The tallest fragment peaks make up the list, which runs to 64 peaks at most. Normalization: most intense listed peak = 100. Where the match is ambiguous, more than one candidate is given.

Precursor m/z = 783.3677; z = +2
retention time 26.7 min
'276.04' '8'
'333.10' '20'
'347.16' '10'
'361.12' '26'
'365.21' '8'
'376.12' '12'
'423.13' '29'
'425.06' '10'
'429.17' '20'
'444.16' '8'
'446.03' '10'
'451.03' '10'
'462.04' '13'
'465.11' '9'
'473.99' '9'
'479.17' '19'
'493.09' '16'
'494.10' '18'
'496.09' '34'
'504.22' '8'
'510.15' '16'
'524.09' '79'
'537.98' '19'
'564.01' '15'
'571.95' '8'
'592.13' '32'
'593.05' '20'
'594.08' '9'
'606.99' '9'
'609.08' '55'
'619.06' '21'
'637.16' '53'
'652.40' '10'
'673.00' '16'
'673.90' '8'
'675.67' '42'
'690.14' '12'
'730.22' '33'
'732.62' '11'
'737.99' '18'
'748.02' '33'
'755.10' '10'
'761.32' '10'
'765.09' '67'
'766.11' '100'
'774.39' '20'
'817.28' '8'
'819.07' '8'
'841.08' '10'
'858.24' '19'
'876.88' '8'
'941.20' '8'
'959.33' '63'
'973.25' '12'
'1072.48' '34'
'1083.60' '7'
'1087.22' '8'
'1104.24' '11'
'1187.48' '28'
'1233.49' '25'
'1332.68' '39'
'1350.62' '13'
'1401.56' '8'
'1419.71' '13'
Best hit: TNYDLTQHMEVSK
Match confidence: very high
Alternative assignments: none
PTMs: none; Bonds covered: 9 of 12; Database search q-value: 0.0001; Residues the ladder does not order: T1-N2, V11-K13
Fragment annotation: y3 = 333.10 | y4 = 462.04 | y6 = 730.22 | y7 = 858.24 | y8 = 959.33 | y9 = 1072.48 | y10 = 1187.48 | y11 = 1350.62 | y11++ = 675.67 | b4 = 494.10 | b8 = 973.25 | b9 = 1104.24 | b10 = 1233.49 | y4-H2O = 444.16 | y8-H2O = 941.20 | b3-H2O = 361.12 | b6-H2O = 690.14 | b12-H2O = 1401.56 | precursor-H2O++ = 774.39

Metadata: Digest: trypsin. Setup: Orbitrap Fusion Lumos, CID. Fragment tolerance: 0.5 m/z.